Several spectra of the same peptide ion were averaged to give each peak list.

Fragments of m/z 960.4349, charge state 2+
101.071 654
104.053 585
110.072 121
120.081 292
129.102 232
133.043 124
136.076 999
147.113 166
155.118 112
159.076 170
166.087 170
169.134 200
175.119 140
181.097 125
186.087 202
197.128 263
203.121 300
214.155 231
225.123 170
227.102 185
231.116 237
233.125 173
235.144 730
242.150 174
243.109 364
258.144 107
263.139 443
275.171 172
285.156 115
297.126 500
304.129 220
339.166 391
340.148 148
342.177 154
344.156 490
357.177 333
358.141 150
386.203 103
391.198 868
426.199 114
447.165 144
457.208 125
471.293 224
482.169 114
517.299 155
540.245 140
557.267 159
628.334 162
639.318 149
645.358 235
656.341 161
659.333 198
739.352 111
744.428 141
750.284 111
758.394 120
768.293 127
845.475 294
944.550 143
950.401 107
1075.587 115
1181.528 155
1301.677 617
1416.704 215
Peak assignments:
- y1, 166.09
- y2, 297.13
- y7, 739.35
- b2, 159.08
- b4, 482.17
- b7, 768.29
- b11, 1181.53
- b3-18, 304.13
- b7-18, 750.28
- b9-18, 950.40
- GGQ internal, 243.11
- VTG internal, 258.14
- GQV internal, 285.16
- GGQV internal, 342.18
- TGGQ internal, 344.16
- GQSI internal, 386.20
- C[Carbamidomethyl]TGQ internal, 447.17
- Q immonium, 101.07
- M immonium, 104.05
- F immonium, 120.08
- C(cam) immonium, 133.04
- Y immonium, 136.08
Peptide candidates: {"ASYC[Carbamidomethyl]TGQSINVTGGQVMF": "90%"}
Molecular formula: C81H126N22O28S2 | Explained intensity: 38% | Backbone bonds with an ion: 6 of 17 | From protein: Sorbitol-6-phosphate 2-dehydrogenase (srlD, P05707) | Position in protein: 242-259 | Order not fixed by the main ion series: A1-S2, Y3-C4, T5-Q7, S8-V11, T12-V16

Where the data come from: The material is from Escherichia coli. The spectra were recorded with HCD fragmentation.